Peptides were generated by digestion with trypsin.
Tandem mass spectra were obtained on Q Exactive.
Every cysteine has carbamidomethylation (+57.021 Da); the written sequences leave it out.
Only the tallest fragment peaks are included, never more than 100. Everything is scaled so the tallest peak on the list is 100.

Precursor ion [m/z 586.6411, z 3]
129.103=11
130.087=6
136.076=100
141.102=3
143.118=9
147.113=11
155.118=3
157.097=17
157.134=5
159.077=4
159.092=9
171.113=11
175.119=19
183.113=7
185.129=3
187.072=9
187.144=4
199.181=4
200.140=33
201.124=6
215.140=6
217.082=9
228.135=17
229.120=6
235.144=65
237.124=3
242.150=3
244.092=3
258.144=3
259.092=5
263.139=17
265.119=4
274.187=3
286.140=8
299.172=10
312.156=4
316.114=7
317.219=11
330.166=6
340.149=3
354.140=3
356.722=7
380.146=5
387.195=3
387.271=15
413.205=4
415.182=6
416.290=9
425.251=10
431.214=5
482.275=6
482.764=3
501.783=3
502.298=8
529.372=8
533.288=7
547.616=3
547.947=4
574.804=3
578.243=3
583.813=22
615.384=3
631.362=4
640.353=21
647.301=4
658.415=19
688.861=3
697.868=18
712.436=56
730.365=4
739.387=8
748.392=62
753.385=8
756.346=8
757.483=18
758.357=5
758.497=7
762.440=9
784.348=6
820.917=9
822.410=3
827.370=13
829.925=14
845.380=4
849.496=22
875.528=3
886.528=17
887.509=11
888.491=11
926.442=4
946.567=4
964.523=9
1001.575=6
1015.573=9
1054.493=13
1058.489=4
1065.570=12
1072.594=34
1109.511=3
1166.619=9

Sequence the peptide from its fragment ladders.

With a charge of 3+, the precursor at m/z 586.6411 amounts to 1756.901 Da as a neutral molecule.

Reading from the C-terminal end, the y series starts at water plus a proton (19.018):
y1 175.119: +156.101 = R
y2 274.187: +99.068 = V
y3 387.271: +113.084 = L/I
y4 502.298: +115.027 = D
y5 615.384: +113.086 = L/I
y6 712.436: +97.052 = P
y7 849.496: +137.060 = H
y8 964.523: +115.027 = D
y9 1065.570: +101.047 = T
y10 1166.619: +101.049 = T
How far from the last y ion to MH+? 591.29 = unidentified residues

What the steps support is <gap 591.29>TTDHPLDLVR; they leave the rest open. L stands for leucine or isoleucine, which have the same mass.

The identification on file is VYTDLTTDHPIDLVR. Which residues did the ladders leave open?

Gap 591.29 -> VYTDL (591.290)
Calculated mass 1756.900 Da; observed 1756.901 Da.

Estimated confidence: 0.99
Annotation: 175.119 -> y1, 274.187 -> y2, 387.271 -> y3, 502.298 -> y4, 615.384 -> y5, 712.436 -> y6, 356.722 -> y6++, 849.496 -> y7, 425.251 -> y7++, 964.523 -> y8, 482.764 -> y8++, 1065.570 -> y9, 533.288 -> y9++, 1166.619 -> y10, 583.813 -> y10++, 640.353 -> y11++, 697.868 -> y12++, 748.392 -> y13++, 829.925 -> y14++, 263.139 -> b2, 574.804 -> y10-H2O++, 688.861 -> y12-H2O++, 739.387 -> y13-H2O++, 820.917 -> y14-H2O++, 235.144 -> a2, 187.144 -> int. LT-CO, 201.124 -> int. DL-CO, 215.140 -> int. LT, 217.082 -> int. TD, 229.120 -> int. DL, 237.124 -> int. YT-CO, 265.119 -> int. YT, 312.156 -> int. TDL-H2O, 330.166 -> int. TDL, 354.140 -> int. TDH, 380.146 -> int. YTD, 431.214 -> int. TDLT, 136.076 -> immonium Y